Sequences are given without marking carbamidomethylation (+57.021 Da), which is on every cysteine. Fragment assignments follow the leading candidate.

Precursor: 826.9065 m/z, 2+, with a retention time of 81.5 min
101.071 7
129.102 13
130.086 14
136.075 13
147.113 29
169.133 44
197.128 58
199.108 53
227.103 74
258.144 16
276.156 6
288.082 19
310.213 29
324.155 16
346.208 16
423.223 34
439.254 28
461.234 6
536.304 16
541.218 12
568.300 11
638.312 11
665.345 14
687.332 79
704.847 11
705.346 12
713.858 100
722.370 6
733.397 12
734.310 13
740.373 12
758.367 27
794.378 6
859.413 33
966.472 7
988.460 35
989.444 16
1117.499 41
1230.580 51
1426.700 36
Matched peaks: 147.113 -> y1 +K; 346.208 -> y3 +AQ; 461.234 -> y4 +D; 687.332 -> y6 +PE; 758.367 -> y7 +A; 859.413 -> y8 +T; 988.460 -> y9 +E; 1117.499 -> y10 +E; 1230.580 -> y11 +L; 1426.700 -> y13 +PV; 713.858 -> y13^2; 227.103 -> b2 +PE; 324.155 -> b3 +P; 423.223 -> b4 +V; 536.304 -> b5 +L; 665.345 -> b6 +E; 966.472 -> b9 +ETA; 129.102 -> y1-18; 130.086 -> y1-17; 258.144 -> y2-17; 704.847 -> y13-18^2; 705.346 -> y13-17^2; 199.108 -> a2; 169.133 -> PV-28 internal; 197.128 -> PV internal; 310.213 -> PVL internal; 439.254 -> EPVL internal; 568.300 -> PVLEE internal; 101.071 -> imm Q
Proposed peptide: PEPVLEETAPEDAQK
Confidence: 0.99
Modified residues: none | Formula: C71H113N17O28 | Error: +2.6 ppm | Explained intensity: 88% | Protein: Ras GTPase-activating protein-binding protein 1 (G3BP1, Q13283) | Protein positions: 215-229 | Organism: Homo sapiens | Measured neutral mass: 1651.798 Da | Residues whose order the peaks leave open: P1-E2, P10-E11, A13-Q14

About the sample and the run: Taxon: Homo sapiens. The sample: material: colorectal tissue, microdissected cells (FFPE); clinical group: adenoma. The enzyme used for digestion was trypsin. Fragmentation | HCD.